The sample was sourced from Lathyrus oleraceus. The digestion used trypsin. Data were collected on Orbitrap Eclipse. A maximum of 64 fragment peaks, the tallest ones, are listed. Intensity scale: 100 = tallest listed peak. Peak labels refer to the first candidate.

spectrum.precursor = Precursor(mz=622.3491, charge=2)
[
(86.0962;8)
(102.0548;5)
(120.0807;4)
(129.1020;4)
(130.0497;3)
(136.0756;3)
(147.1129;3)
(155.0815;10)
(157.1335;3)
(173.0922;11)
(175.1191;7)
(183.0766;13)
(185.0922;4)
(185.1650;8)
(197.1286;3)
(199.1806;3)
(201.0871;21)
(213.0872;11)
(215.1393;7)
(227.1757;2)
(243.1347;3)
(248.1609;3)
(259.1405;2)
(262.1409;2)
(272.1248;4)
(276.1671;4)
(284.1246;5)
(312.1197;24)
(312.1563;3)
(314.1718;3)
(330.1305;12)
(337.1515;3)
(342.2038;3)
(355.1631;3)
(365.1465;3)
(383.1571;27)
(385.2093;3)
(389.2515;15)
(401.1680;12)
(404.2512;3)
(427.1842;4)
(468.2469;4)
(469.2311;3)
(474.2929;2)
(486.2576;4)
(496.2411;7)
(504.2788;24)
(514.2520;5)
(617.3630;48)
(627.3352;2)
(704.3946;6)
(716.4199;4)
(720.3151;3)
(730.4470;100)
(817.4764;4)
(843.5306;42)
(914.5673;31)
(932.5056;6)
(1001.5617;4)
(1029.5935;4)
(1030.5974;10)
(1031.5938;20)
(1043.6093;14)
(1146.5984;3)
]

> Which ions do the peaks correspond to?
175.1191 [y(1) +R], 276.1671 [y(2) +T], 389.2515 [y(3) +I], 504.2788 [y(4) +D], 617.3630 [y(5) +L], 730.4470 [y(6) +L], 843.5306 [y(7) +I], 914.5673 [y(8) +A], 1043.6093 [y(9) +E], 201.0871 [b(2) +EA], 330.1305 [b(3) +E], 401.1680 [b(4) +A], 514.2520 [b(5) +I], 627.3352 [b(6) +L], 259.1405 [y(2)-NH3], 183.0766 [b(2)-H2O], 312.1197 [b(3)-H2O], 383.1571 [b(4)-H2O], 496.2411 [b(5)-H2O], 102.0548 [a(1)], 173.0922 [a(2)], 486.2576 [a(5)], 197.1286 [int. IT-H2O], 199.1806 [int. IL-CO], 215.1393 [int. IT], 227.1757 [int. IL], 272.1248 [int. AEA], 314.1718 [int. EAI], 342.2038 [int. LLD], 385.2093 [int. AEAI], 86.0962 [imm(L/I)]

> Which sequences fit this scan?
1) EAEAILLDITR (prob. 0.99)

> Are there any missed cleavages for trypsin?
It has none.

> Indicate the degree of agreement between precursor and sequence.
Expected m/z 622.3483; deviation +1.3 ppm.